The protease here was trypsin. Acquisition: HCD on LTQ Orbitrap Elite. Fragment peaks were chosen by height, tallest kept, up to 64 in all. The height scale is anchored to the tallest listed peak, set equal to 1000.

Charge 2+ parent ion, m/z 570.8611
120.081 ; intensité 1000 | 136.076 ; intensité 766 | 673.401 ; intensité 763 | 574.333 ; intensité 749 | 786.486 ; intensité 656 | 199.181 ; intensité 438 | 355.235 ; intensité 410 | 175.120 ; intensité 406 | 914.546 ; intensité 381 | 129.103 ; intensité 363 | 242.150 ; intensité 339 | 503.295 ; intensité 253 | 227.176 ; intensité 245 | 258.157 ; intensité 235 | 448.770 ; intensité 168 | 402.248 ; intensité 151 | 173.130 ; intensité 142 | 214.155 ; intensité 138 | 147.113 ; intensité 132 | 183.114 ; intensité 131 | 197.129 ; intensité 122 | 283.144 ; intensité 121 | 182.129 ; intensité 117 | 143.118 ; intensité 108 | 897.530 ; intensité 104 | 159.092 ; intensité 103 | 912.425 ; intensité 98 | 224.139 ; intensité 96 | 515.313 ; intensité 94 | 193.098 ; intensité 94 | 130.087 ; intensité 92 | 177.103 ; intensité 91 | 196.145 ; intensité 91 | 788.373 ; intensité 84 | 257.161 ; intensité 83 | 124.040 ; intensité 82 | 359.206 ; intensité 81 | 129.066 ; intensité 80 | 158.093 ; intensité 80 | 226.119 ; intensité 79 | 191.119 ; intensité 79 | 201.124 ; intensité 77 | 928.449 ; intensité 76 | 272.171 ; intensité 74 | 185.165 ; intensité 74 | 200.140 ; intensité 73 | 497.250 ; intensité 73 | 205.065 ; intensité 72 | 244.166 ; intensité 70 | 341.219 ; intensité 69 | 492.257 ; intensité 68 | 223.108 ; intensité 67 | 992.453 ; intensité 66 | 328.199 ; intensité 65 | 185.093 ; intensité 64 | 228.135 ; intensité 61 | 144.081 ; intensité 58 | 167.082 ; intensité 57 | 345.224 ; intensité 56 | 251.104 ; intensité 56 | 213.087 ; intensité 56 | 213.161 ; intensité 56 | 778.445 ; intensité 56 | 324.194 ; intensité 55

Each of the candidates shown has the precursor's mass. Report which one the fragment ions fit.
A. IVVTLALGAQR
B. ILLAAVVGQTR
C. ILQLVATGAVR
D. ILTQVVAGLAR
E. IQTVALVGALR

C - ILQLVATGAVR.

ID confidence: confident
What each peak is: 129.066 (int(GA)), 158.093 (y1-NH3), 175.120 (y1), 185.165 (int(LV-CO)), 199.181 (a2), 213.161 (int(LV)), 214.155 (int(LQ-CO)), 227.176 (b2), 228.135 (int(GAV)), 242.150 (int(LQ)), 257.161 (y2-NH3), 328.199 (y3-NH3), 341.219 (int(QLV)), 345.224 (y3), 355.235 (b3), 402.248 (y4), 448.770 (y9-H2O++), 503.295 (y5), 574.333 (y6), 673.401 (y7), 786.486 (y8), 914.546 (y9)